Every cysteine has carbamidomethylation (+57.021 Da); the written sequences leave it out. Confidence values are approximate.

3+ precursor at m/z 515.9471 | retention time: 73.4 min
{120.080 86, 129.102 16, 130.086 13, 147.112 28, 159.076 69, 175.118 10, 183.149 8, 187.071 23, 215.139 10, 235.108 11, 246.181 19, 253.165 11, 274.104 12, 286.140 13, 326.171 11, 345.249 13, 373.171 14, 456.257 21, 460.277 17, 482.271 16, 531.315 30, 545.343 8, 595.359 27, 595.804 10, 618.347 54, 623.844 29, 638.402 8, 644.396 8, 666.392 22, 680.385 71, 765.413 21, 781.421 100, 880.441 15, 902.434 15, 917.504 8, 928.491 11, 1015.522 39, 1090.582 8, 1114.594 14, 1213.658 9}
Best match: DAIRPIDFSADVVK [99%]
PTMs: none
Theoretical neutral mass: 1544.8199 Da
Explained intensity: 85%
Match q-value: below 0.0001
Protein match: Signal peptidase (TGME49_214090, S8EZH5)
Residues: 192-205
Neutral mass: 1544.819 Da
Order not fixed by the main ion series: D1-A2, P5-I6
Annotated peaks: y1 (147.112), y2 (246.181), y3 (345.249), y4 (460.277), y5 (531.315), y6 (618.347), y7 (765.413), y8 (880.441), y10 (1090.582), y11++ (623.844), y12++ (680.385), b2 (187.071), b4 (456.257), b6 (666.392), b7 (781.421), b8 (928.491), b9 (1015.522), y1-H2O (129.102), y1-NH3 (130.086), a2 (159.076), a6 (638.402), internal FS (235.108), internal SAD (274.104), internal ADV (286.140), internal PID (326.171), internal SADV (373.171), internal RPID (482.271), F immonium (120.080)

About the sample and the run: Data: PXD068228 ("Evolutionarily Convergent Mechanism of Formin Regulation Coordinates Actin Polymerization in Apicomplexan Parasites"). The material is from Toxoplasma gondii ME49. Conditions of this sample: strain: ME49; extract: in-gel tryptic digest. Proteolytic enzyme: trypsin. Analysis was carried out on Orbitrap Eclipse.